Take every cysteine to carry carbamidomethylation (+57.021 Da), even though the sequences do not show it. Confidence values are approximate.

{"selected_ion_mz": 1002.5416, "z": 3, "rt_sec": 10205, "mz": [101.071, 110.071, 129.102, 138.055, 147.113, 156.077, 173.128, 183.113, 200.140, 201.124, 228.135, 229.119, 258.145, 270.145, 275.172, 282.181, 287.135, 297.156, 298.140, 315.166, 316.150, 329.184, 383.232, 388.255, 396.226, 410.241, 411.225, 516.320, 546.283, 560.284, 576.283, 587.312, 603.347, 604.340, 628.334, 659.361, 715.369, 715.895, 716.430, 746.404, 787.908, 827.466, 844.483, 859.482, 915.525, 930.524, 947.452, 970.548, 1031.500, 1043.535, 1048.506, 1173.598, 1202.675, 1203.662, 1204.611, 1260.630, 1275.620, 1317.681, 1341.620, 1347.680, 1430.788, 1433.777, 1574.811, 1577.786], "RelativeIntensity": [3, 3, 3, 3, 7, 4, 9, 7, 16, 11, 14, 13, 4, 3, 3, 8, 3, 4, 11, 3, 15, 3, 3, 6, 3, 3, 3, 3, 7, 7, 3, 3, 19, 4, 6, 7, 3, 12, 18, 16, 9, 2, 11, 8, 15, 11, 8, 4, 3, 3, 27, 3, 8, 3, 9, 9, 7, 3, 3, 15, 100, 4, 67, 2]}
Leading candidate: VGAAHEELQQSRIRIDSLSAQLSQLQK
Confidence: highly likely
Modified residues: none; Molecular formula: C127H217N41O43; Matched intensity: 54%; Bond coverage: 12 of 26; Protein match: Prelamin-A/C (LMNA, P02545); Taxon: Homo sapiens
Fragment assignments: imm(Q) (101.071) | imm(H) (110.071) | a2 (129.102) | y1 (147.113) | int(SL-CO) (173.128) | int(SL-H2O) (183.113) | a3 (200.140) | int(SL) (201.124) | b3 (228.135) | int(ID) (229.119) | y2-NH3 (258.145) | y2 (275.172) | int(SAQ) (287.135) | int(IDS-H2O) (298.140) | int(IDS) (316.150) | int(QLS) (329.184) | y3 (388.255) | y4 (516.320) | y5 (603.347) | y12^2+ (659.361) | y13^2+ (715.895) | y6 (716.430) | y7-NH3 (827.466) | y7 (844.483) | y8 (915.525) | y11 (1202.675) | y13 (1430.788)

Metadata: The sample was prepared from Homo sapiens. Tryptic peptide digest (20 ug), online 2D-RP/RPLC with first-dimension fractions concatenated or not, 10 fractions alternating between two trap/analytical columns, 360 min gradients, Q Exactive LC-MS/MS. Recorded for this sample: fraction: 10. The method of fragmentation was HCD.